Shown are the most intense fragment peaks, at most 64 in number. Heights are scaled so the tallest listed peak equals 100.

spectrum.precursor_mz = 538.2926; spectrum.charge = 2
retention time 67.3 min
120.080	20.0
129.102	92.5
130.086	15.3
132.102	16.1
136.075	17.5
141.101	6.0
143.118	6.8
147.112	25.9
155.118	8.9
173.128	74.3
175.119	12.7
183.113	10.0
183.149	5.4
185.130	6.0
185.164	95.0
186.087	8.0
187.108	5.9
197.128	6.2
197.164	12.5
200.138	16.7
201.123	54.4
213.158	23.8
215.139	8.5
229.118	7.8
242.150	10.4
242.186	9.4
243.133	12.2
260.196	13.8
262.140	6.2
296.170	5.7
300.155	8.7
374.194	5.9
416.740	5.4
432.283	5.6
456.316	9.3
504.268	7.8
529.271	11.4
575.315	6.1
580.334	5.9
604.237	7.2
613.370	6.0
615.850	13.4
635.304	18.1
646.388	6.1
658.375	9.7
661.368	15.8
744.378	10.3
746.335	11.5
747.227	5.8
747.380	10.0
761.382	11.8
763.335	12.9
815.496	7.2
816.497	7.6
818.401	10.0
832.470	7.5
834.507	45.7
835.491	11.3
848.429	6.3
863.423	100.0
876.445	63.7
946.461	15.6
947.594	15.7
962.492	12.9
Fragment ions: [(863.42, "y7"), (185.16, "a2"), (129.10, "y1-H2O"), (147.11, "y1"), (213.16, "b2"), (661.37, "y5"), (130.09, "y1-NH3"), (260.20, "y2"), (962.49, "y8")]
ID: LVSDWNTLK
Conf.: 99%
Elemental formula: C49H78N12O15
Backbone bonds with an ion: 5 of 8
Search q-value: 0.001
Order not shown by the fragments: S3-D4, W5-T7
Likely also present: KIAFAITAIK (2+), giving b2 242.19, y4 432.28, b8 816.50, y8 834.51, y9 947.59

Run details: The sample is from Cricetulus griseus. Sample conditions: strain: CHO-K1 (monoclonal antibody producing); material: cells; medium: SFM-II; treatment: temperature shift to 31 °C. Digested with trypsin. Tandem mass spectra were obtained on Orbitrap Eclipse by means of HCD fragmentation.